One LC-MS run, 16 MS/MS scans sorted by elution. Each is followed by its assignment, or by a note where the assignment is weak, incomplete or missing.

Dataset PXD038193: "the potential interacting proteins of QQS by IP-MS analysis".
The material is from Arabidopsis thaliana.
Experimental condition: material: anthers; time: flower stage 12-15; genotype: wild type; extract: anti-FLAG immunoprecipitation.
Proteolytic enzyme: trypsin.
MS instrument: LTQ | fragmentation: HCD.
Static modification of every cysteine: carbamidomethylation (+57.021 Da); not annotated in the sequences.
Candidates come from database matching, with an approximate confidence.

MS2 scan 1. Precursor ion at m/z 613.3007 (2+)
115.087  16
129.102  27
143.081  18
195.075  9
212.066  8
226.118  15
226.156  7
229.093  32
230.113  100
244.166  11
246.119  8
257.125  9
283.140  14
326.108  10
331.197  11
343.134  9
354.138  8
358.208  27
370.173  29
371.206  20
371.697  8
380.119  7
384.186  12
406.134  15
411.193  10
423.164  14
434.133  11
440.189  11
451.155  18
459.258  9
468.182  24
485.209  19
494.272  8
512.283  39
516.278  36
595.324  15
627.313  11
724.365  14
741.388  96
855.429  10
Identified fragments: 230.11 (y2 +PN) | 358.21 (y3 +K) | 459.26 (y4 +T) | 516.28 (y5 +G) | 741.39 (y7 +PQ) | 855.43 (y8 +N) | 143.08 (b2 +AA) | 257.13 (b3 +N) | 485.21 (b5 +NN) | 627.31 (y6-NH3) | 724.37 (y7-NH3) | 354.14 (b4-NH3) | 468.18 (b5-NH3) | 115.09 (a2) | 226.12 (int(PQ)) | 226.16 (int(KP)) | 229.09 (int(NN)) | 283.14 (int(PQG)) | 343.13 (int(NNN)) | 384.19 (int(PQGT)) | 440.19 (int(NNNP)) | 512.28 (int(PQGTK))
Hits: {"AANNNPQGTKPN": "very high"}
Formula: C49H80N18O19
Calculated monoisotopic mass: 1224.5847 Da
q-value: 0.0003
Order taken from the database: P6-Q7, P11-N12

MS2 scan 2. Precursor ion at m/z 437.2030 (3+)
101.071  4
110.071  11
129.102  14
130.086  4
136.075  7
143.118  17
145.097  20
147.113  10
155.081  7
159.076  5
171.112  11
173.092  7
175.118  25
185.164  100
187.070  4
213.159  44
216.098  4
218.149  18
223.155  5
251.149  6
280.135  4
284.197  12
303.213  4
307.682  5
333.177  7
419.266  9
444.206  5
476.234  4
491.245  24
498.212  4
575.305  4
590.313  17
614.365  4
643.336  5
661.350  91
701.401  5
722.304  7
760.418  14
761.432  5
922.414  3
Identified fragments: 175.12 (y1 +R) | 498.21 (y3 +YC) | 722.30 (y5 +SH) | 922.41 (y7 +SL) | 173.09 (b2 +TA) | 155.08 (b2-H2O) | 145.10 (a2) | 110.07 (immonium H) | 136.08 (immonium Y)
Hits: {"TANTSLSHYCR": "moderate"}

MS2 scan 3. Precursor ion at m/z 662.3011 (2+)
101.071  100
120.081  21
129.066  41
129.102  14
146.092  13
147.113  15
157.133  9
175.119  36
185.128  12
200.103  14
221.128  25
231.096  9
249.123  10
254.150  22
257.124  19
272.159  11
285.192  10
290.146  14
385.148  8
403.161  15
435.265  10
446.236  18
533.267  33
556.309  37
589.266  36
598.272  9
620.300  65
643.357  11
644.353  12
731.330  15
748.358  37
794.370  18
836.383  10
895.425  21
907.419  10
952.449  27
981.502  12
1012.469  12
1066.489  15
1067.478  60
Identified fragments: 175.12 (y1 +R) | 290.15 (y2 +D) | 446.24 (y4 +GV) | 533.27 (y5 +S) | 620.30 (y6 +S) | 748.36 (y7 +Q) | 895.43 (y8 +F) | 952.45 (y9 +G) | 1067.48 (y10 +N[Deamidated]) | 598.27 (y11^2+ +Q) | 129.07 (b2 +GA) | 257.12 (b3 +Q) | 731.33 (y7-NH3) | 589.27 (y11-H2O^2+) | 101.07 (a2) | 200.10 (int(AQ)) | 120.08 (immonium F)
Hits: {"GAQN[Deamidated]GFQSSGVDR": "very high"}
Formula: C53H82N18O22
Calculated monoisotopic mass: 1322.5851 Da
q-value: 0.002
Order taken from the database: G1-A2, G10-V11

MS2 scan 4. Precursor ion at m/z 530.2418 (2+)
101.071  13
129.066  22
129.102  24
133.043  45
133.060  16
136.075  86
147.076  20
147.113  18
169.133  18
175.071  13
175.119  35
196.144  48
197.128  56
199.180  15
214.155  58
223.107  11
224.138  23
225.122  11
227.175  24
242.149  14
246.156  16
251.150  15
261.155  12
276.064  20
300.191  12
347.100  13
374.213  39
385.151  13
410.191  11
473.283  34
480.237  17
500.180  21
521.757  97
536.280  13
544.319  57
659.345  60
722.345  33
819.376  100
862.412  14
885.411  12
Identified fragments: 147.11 (y1 +K) | 261.16 (y2 +N) | 536.28 (y4 +FQ) | 722.35 (y6 +GE) | 885.41 (y7 +Y) | 175.07 (b2 +SS) | 129.10 (y1-H2O) | 147.08 (a2) | 101.07 (immonium Q) | 136.08 (immonium Y)
Hits: {"SSYGEFQNK": "high"}
Formula: C46H66N12O17
Calculated monoisotopic mass: 1058.4669 Da
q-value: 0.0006
Order taken from the database: G4-E5, F6-Q7

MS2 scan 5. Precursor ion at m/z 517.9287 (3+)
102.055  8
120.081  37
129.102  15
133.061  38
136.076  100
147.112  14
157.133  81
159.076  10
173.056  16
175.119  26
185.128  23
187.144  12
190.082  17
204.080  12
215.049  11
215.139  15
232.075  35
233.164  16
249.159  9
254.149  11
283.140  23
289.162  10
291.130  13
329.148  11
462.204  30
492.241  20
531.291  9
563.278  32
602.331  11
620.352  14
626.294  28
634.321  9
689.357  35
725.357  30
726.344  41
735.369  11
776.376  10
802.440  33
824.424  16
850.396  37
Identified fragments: 175.12 (y1 +R) | 492.24 (y4 +STE) | 563.28 (y5 +A) | 726.34 (y6 +Y) | 626.29 (b6) | 725.36 (b7 +V) | 824.42 (b8 +V) | 102.06 (immonium E) | 136.08 (immonium Y)
Hits: {"RPGDAEVVYASTER isolated at M+2": "high"}
Formula: C65H104N20O24
Calculated monoisotopic mass: 1548.7532 Da
Order taken from the database: R1-E6, S11-E13

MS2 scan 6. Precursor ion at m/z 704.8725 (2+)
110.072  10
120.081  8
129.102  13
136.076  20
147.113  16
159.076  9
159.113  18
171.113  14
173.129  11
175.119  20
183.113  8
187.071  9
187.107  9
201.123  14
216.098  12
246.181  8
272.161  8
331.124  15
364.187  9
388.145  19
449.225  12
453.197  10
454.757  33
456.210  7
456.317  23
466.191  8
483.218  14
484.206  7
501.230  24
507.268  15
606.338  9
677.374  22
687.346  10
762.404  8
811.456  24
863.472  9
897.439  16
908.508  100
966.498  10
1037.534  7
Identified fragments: 147.11 (y1 +K) | 246.18 (y2 +V) | 456.32 (y4 +PI) | 811.46 (y7 +PEE) | 908.51 (y8 +P) | 454.76 (y8^2+) | 171.11 (b2 +IG) | 272.16 (b3 +T) | 501.23 (b5 +ND) | 129.10 (y1-H2O) | 483.22 (b5-H2O) | 484.21 (b5-NH3) | 159.08 (int(GT)) | 216.10 (int(TN)) | 331.12 (int(TND)) | 388.15 (int(GTND)) | 453.20 (int(PPEE))
Hits: {"IGTNDPPEEPIVK": "very high"}
Formula: C62H101N15O22
Calculated monoisotopic mass: 1407.7246 Da
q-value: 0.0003
Order taken from the database: I1-G2, N4-D5, P7-E9, P10-I11

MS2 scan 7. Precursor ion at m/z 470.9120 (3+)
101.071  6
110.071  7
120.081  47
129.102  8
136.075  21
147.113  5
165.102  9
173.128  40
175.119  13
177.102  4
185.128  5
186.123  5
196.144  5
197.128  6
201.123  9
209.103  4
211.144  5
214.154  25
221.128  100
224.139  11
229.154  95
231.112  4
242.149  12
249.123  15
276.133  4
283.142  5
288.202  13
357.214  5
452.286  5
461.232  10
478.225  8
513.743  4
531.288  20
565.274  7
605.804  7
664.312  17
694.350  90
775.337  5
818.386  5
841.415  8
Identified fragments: 147.11 (y1 +K) | 818.39 (y8) | 478.23 (y9^2+ +H) | 513.74 (y10^2+ +A) | 605.80 (y12^2+ +AL) | 201.12 (b2 +SL) | 129.10 (y1-H2O) | 186.12 (y2-H2O) | 173.13 (a2) | 110.07 (immonium H)
Hits: {"SLALAHADIDEAGK": "high"}
Formula: C60H99N17O22
Calculated monoisotopic mass: 1409.7151 Da
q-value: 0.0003
Order taken from the database: S1-L2, A3-L4, A7-G13

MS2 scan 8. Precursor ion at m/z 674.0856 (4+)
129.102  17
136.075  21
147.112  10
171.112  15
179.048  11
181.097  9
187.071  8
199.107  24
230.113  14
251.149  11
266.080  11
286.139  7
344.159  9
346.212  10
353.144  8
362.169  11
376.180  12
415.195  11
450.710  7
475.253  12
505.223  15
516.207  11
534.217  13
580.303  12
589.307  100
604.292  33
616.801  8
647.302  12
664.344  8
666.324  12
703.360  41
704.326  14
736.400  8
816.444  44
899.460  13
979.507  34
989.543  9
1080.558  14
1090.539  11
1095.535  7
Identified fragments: 147.11 (y1 +K) | 704.33 (y13^2+) | 129.10 (y1-H2O) | 647.30 (y12-NH3^2+) | 136.08 (immonium Y)
Hits: {"IAKPDNAGYGSVIPDAHDAESHSLTK": "low"}

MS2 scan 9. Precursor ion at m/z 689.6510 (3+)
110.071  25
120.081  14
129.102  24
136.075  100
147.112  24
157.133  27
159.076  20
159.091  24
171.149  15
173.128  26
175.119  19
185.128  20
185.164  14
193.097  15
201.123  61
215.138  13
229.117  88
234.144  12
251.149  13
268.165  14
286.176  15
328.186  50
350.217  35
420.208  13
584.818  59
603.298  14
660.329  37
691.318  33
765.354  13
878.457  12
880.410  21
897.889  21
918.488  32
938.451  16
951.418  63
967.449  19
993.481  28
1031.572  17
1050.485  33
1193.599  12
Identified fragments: 147.11 (y1 +K) | 420.21 (y4 +ESG) | 159.08 (b2 +TG) | 129.10 (y1-H2O) | 951.42 (b19-NH3^2+) | 110.07 (immonium H) | 136.08 (immonium Y)
Hits: {"TGLGGMDNGYTIDHNVESGK isolated at M+2": "low", "TGLGGMDN[Deamidated]GYTIDHNVESGK isolated at M+1": "very low"}
Either deamidation, or the instrument picked a heavier isotope.

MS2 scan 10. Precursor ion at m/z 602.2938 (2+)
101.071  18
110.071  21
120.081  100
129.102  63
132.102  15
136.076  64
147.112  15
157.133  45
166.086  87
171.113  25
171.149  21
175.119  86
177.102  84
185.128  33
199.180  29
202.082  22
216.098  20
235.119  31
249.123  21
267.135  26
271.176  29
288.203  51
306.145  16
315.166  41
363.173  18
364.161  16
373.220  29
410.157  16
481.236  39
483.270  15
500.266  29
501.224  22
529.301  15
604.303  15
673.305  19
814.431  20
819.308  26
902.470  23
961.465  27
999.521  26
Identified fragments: 166.09 (y1 +F) | 267.14 (y2 +T) | 185.13 (b2 +LA) | 249.12 (y2-H2O) | 306.15 (y3-H2O) | 363.17 (y4-H2O) | 501.22 (y9-H2O^2+) | 157.13 (a2) | 216.10 (int(GGT)) | 364.16 (int(PHE)) | 101.07 (immonium Q) | 110.07 (immonium H) | 120.08 (immonium F)
Hits: {"LAPHEFQGGTF": "low"}

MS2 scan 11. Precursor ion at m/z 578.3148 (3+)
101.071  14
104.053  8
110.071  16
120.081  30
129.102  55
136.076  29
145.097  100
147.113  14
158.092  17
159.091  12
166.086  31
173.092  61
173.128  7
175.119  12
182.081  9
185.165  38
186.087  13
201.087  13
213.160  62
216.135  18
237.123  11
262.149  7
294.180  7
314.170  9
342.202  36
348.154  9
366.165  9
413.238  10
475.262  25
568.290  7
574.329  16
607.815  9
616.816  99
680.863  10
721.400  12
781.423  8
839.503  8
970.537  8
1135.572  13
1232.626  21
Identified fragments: 175.12 (y1 +R) | 262.15 (y2 +S) | 475.26 (y4 +NV) | 574.33 (y5 +V) | 721.40 (y6 +F) | 1135.57 (y10) | 568.29 (y10^2+) | 1232.63 (y11 +P) | 616.82 (y11^2+) | 680.86 (y12^2+ +K) | 173.09 (b2 +TA) | 158.09 (y1-NH3) | 607.82 (y11-H2O^2+) | 145.10 (a2) | 216.14 (int(SK)) | 120.08 (immonium F)
Hits: {"TALSKPPTSEFVNVSR": "very high"}
Formula: C76H125N21O25
Calculated monoisotopic mass: 1731.9155 Da
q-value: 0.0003
Order taken from the database: T1-A2, L3-S4, P7-E10, N13-V14

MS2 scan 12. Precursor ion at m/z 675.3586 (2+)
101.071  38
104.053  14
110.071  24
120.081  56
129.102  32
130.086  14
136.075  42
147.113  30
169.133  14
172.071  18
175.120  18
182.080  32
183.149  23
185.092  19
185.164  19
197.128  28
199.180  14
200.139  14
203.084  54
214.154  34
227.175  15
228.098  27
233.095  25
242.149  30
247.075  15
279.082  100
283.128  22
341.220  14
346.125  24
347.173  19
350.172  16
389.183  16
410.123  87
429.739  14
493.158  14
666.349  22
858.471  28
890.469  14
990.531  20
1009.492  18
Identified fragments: -
Hits: unknown

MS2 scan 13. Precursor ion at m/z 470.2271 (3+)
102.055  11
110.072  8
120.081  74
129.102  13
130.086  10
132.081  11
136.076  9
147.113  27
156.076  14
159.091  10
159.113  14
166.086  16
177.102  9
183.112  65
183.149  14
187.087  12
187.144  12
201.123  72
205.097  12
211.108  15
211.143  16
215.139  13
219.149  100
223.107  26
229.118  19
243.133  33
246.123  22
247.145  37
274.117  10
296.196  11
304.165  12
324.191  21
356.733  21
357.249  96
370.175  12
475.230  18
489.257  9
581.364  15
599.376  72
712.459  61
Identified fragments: 156.08 (y1 +H) | 489.26 (y4 +PHV) | 475.23 (y8^2+) | 274.12 (b2 +SW) | 246.12 (a2) | 102.06 (immonium E) | 110.07 (immonium H) | 120.08 (immonium F) | 159.09 (immonium W)
Hits: {"SWSVPESFPHVH": "low"}

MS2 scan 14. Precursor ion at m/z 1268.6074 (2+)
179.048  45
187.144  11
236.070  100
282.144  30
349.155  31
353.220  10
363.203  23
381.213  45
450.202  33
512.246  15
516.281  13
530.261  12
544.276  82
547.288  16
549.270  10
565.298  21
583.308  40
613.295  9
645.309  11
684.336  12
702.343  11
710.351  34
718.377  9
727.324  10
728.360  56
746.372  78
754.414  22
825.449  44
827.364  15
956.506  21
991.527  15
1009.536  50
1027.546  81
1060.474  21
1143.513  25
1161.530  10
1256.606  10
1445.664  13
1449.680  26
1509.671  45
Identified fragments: 179.05 (y1 +C) | 236.07 (y2 +G) | 349.16 (y3 +L) | 450.20 (y4 +T) | 549.27 (y5 +V) | 1509.67 (y15) | 583.31 (b6) | 746.37 (b7 +Y) | 956.51 (b9 +PL) | 1027.55 (b10 +A) | 1445.66 (y15-CH4SO) | 282.14 (b3-H2O) | 565.30 (b6-H2O) | 728.36 (b7-H2O) | 1009.54 (b10-H2O) | 718.38 (a7) | 381.21 (int(PPSV)) | 512.25 (int(PGSAAQ)) | 544.28 (int(PPSVY))
Hits: {"TTPPSVYPLAPGSAAQTNSM[Oxidation]VTLGC": "high"}
Formula: C108H174N28O38S2
Calculated monoisotopic mass: 2535.1985 Da
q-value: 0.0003
Order taken from the database: T1-V6, P8-L9, P11-M20

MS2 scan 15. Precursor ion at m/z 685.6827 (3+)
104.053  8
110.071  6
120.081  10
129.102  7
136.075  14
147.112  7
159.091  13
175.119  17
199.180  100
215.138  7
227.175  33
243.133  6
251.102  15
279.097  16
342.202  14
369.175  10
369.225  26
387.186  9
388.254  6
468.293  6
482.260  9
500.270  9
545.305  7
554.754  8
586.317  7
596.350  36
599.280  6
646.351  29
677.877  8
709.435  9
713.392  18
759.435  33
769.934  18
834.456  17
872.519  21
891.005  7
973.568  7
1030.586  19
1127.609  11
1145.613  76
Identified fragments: 175.12 (y1 +R) | 369.23 (y3 +PP) | 468.29 (y4 +V) | 596.35 (y6 +GA) | 709.44 (y7 +L) | 599.28 (b11-H2O^2+) | 104.05 (immonium M) | 110.07 (immonium H) | 136.08 (immonium Y)
Hits: {"AHYDQVLDTTAMLGAVPPR": "high"}
Formula: C90H143N25O28S
Calculated monoisotopic mass: 2054.0255 Da
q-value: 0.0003
Order taken from the database: A1-M12, G14-A15

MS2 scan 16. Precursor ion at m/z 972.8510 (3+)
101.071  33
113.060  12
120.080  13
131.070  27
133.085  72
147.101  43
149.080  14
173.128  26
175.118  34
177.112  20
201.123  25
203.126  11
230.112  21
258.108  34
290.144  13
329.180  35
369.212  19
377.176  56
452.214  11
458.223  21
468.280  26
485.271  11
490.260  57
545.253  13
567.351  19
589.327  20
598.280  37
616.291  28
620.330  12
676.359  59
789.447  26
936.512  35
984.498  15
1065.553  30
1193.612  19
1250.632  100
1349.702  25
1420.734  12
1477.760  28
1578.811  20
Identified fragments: 175.12 (y1 +R) | 290.14 (y2 +D) | 377.18 (y3 +S) | 490.26 (y4 +L) | 589.33 (y5 +V) | 676.36 (y6 +S) | 789.45 (y7 +L) | 936.51 (y8 +F) | 1065.55 (y9 +E) | 1193.61 (y10 +Q) | 1250.63 (y11 +G) | 1349.70 (y12 +V) | 1420.73 (y13 +A) | 1477.76 (y14 +G) | 1578.81 (y15 +T) | 201.12 (b2 +SL) | 329.18 (b3 +Q) | 458.22 (b4 +E) | 545.25 (b5 +S) | 616.29 (b6 +A) | 984.50 (b10) | 598.28 (b6-H2O) | 173.13 (a2) | 230.11 (int(TGA)) | 258.11 (int(QE)) | 369.21 (int(APSL)) | 468.28 (int(PSLAV)) | 567.35 (int(PSLAVV)) | 101.07 (immonium Q) | 120.08 (immonium F)
Hits: {"SLQESAPSLAVVGVTGAVGQEFLSVLSDR": "very high"}
Formula: C127H210N34O44
Calculated monoisotopic mass: 2915.5240 Da
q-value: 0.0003
Order taken from the database: S1-L2, P7-A10, V11-V14